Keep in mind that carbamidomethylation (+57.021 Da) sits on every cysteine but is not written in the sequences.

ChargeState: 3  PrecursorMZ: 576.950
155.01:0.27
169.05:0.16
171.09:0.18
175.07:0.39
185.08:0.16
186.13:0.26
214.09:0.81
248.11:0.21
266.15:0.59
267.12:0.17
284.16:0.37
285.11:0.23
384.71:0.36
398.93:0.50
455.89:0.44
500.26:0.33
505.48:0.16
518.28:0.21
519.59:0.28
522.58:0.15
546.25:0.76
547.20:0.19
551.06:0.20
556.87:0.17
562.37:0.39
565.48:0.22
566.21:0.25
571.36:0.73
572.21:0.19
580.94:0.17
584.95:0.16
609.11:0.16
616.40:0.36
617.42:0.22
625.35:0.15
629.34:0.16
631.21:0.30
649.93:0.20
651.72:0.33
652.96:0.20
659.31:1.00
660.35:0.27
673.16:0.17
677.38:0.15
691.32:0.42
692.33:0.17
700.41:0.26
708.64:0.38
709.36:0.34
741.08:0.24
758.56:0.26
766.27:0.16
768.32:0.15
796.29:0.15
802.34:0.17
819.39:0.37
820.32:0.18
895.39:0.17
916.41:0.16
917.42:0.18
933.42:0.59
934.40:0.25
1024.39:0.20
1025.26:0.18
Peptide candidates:
* GGVVNAAK[Label:13C(6)15N(2)]EEHETDEK[Label:13C(6)15N(2)], very high
Theoretical neutral mass: 1727.8297 Da; Matched intensity: 24%; Source protein: U2 snRNP-associated SURP motif-containing protein (U2SURP, O15042); Precursor neutral mass: 1727.828 Da
Ions assigned:
y1 155.01
y2 284.16
y4 500.26
y5 629.34
y6 766.27
y7 895.39
y8 1024.39
y9 2+ 580.94
y10 2+ 616.40
y11 2+ 651.72
y12 2+ 708.64
y13 2+ 758.56
b3 214.09
b11 2+ 551.06
a3 186.13

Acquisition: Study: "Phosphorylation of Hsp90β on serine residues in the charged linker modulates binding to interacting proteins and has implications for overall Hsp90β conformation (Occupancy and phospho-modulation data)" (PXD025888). In terms of species, the sample is from Homo sapiens. Instrument of acquisition: Orbitrap Fusion. Fragment m/z values are accurate only to about 0.5.